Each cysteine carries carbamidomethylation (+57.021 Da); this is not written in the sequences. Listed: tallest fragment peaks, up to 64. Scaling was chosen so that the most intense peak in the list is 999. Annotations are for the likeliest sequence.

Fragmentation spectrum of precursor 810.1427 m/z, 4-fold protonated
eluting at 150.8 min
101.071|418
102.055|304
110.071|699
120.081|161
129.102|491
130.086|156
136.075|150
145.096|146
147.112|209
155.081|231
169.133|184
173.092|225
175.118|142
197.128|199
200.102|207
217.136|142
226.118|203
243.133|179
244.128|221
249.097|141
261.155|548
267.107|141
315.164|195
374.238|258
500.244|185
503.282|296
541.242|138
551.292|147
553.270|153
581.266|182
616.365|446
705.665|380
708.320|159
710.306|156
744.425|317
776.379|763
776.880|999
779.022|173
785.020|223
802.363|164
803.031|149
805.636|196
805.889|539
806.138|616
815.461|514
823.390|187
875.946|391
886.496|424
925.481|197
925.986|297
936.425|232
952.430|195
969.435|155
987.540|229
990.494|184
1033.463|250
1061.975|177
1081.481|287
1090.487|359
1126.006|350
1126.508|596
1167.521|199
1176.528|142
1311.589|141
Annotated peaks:
  147.112 y1 +K
  261.155 y2 +N
  374.238 y3 +I
  503.282 y4 +E
  616.365 y5 +I
  744.425 y6 +Q
  815.461 y7 +A
  886.496 y8 +A
  987.540 y9 +T
  581.266 b5
  710.306 b6 +E
  823.390 b7 +L
  952.430 b8 +E
  1081.481 b9 +E
  541.242 b9^2
  969.435 b16^2
  1033.463 b17^2 +Q
  1061.975 b18^2 +G
  708.320 b18^3
  1090.487 b19^2 +G
  1126.006 b20^2 +A
  1176.528 b21^2 +T
  1311.589 b24^2 +AAQ
  129.102 y1-H2O
  130.086 y1-NH3
  244.128 y2-NH3
  1167.521 b21-H2O^2
  553.270 a5
  805.636 p-H2O^4
  805.889 p-NH3^4
  145.096 int. AT-CO
  155.081 int. AT-H2O
  173.092 int. AT
  200.102 int. AQ
  243.133 int. EL
  249.097 int. HE-H2O
  267.107 int. HE
  315.164 int. ATAA
  500.244 int. LN[Deamidated]DR
  101.071 immonium Q
  102.055 immonium E
  110.071 immonium H
  806.138 p-NH3^4+i
  1126.508 b20^2+i
Ranking:
  SDIQHELEELN[Deamidated]DRLDEQGGATAAQIEINK (85%)
  other (15%)
Formula: C134H217N39O54
Calculated mass: 3236.5433 Da
Error: -0.5 ppm
Share of listed intensity explained: 69%
Backbone bonds with an ion: 18 of 28
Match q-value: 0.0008
Precursor neutral mass: 3236.542 Da
Residues the ladder does not order: S1-H5, L10-E16

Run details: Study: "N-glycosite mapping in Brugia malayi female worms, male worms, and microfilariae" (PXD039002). The sample was taken from Brugia malayi. Experimental condition: material: whole worms; time: adult male; treatment: PNGase F deglycosylation in 18O water; extract: total tryptic peptides (no enrichment). Protease used: trypsin. Acquisition was done on Q Exactive.